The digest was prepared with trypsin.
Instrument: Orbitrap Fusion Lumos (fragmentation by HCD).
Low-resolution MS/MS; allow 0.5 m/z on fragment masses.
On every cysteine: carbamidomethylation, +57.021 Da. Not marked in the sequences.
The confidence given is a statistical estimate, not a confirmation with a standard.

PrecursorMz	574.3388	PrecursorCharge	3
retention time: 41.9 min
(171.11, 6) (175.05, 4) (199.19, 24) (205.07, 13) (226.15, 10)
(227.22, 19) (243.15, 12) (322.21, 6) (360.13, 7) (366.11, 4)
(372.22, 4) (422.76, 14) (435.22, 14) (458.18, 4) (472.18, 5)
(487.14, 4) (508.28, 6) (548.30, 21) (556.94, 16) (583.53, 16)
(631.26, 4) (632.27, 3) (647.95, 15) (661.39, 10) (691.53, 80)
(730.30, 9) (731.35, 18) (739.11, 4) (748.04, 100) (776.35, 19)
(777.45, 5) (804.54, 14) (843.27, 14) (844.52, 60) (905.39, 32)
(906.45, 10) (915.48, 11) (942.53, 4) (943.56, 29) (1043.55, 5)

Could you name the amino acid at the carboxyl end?
K, lysine.

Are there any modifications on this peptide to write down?
No, none.

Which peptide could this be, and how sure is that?
  ILILFDEARYNLLK	99%

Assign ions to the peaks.
199.19 is a2+; 227.22 is b2+; 243.15 is y2-NH3+; 322.21 is b3-H2O+; 422.76 is b7++; 435.22 is b4-H2O+; 458.18 is b8++; 691.53 is y11++; 731.35 is b12++; 739.11 is y12-H2O++; 748.04 is y12++; 804.54 is y13++; 844.52 is b7+; 915.48 is b8+

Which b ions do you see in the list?
b2, b7, b8 and b12.